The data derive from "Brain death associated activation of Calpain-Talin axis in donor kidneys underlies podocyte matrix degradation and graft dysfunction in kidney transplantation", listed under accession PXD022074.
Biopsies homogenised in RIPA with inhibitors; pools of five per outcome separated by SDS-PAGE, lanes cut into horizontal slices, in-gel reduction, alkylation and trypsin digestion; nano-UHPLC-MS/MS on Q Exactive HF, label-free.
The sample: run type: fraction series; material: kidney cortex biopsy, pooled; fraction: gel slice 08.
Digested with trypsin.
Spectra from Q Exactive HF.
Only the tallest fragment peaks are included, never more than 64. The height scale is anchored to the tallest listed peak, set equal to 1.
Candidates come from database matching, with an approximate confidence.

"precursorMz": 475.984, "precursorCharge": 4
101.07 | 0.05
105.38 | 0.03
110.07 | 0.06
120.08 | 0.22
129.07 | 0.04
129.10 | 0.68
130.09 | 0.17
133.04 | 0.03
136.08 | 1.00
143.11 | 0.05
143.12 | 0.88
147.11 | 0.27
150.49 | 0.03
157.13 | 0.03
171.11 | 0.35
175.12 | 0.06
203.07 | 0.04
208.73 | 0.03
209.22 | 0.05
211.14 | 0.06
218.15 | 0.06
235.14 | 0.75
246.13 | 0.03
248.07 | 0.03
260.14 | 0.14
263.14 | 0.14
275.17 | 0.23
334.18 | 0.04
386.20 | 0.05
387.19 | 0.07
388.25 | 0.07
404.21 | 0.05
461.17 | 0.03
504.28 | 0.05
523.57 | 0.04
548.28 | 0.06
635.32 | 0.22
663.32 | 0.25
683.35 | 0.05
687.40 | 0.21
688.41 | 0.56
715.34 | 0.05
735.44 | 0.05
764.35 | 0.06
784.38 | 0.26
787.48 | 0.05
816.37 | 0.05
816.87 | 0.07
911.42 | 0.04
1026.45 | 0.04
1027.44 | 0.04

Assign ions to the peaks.
143.12,a2
129.10,y1-H2O
171.11,b2
147.11,y1
275.17,y3
120.08,imm. F
635.32,y6
130.09,y1-NH3
816.87,y14 2+ isotope
388.25,y4
548.28,y5
764.35,y7
218.15,y2
715.34,y12 2+
816.37,y14 2+
911.42,y8
1026.45,y9
133.04,imm. C(cam)

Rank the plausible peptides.
1) VAVSDM[Oxidation]KKDFESC[Carbamidomethyl]LGAK (99%)

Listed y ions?
y1, y2, y3, y4, y5, y6, y7, y8, y9, y12 and y14.